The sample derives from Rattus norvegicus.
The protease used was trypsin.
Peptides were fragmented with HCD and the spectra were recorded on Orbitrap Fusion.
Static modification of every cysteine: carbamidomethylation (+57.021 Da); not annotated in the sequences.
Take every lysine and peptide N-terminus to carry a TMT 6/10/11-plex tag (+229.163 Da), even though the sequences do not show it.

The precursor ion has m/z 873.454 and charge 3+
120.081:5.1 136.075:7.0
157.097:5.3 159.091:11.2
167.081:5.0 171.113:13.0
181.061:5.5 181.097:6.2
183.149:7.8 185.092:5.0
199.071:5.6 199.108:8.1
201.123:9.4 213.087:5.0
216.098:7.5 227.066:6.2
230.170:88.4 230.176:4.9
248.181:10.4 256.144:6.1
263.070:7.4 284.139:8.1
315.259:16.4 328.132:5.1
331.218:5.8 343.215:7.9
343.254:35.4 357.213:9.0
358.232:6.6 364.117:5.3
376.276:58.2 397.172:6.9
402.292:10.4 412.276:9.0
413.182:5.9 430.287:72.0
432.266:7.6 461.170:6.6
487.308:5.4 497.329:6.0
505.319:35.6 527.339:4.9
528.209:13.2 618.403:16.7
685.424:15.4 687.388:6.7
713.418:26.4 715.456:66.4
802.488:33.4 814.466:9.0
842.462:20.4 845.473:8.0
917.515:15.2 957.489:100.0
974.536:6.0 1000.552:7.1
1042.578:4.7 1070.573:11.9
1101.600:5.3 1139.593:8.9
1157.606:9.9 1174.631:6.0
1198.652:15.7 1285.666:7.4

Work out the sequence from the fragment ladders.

Precursor: m/z 873.454; charge: 3+; neutral mass: 2617.340 Da.

With water plus a proton (19.018) as the starting point, the y ladder from the C-terminus reads:
y1 376.276: +357.258 = K(+229.16)
y2 505.319: +129.043 = E
y3 618.403: +113.084 = L/I
y4 715.456: +97.053 = P
y5 802.488: +87.032 = S
y6 917.515: +115.027 = D
Difference between MH+ and the last y ion: 1700.83 = a gap that this step does not resolve

b ions, from the N-terminus, starting at a proton (1.007):
b1 343.254: +342.247 = L/I with the terminal +229.16
b2 430.287: +87.033 = S
b3 527.339: +97.052 = P
b4 713.418: +186.079 = W
b5 842.462: +129.044 = E
b6 957.489: +115.027 = D
b7 1070.573: +113.084 = L/I
b8 1157.606: +87.033 = S
b9 1285.666: +128.060 = Q

Joining the ladders at b 1285.666 and y 917.515: 416.17 = a gap that this step does not resolve

Reading, N- to C-terminus: LSPWEDLSQ<416.17>DSPLEK (unresolved stretches are given as masses). Mass does not tell L from I, so L stands for either.

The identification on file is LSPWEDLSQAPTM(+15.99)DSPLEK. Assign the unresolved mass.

416.17: APTM(+15.99), 416.173 by calculation
Calculated mass 2617.335 Da; observed 2617.340 Da.

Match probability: 99%
Fragment matches: internal SP-CO 157.10, imm. W 159.09, internal SP-H2O 167.08, internal PT-CO 171.11, internal PT-H2O 181.10, internal SP 185.09, internal PT 199.11, internal LS 201.12, internal SQ 216.10, whole tag 230.17, internal PW-CO 256.14, internal M(+15.99)D 263.07, internal PW 284.14, a1+ 315.26, b1+ 343.25, y4++ 358.23, internal TM(+15.99)D 364.12, y1+ 376.28, a2+ 402.29, b2-H2O+ 412.28, internal PWE 413.18, b2+ 430.29, internal PTM(+15.99)D 461.17, y2-H2O+ 487.31, y2+ 505.32, b3+ 527.34, internal PWED 528.21, y3+ 618.40, a4+ 685.42, b4+ 713.42, y4+ 715.46, y5+ 802.49, a5+ 814.47, b5+ 842.46, y6+ 917.52, b6+ 957.49, y7-CH4SO+ 1000.55, a7+ 1042.58, b7+ 1070.57, y8-CH4SO+ 1101.60, b8-H2O+ 1139.59, b8+ 1157.61, y9-CH4SO+ 1198.65, b9+ 1285.67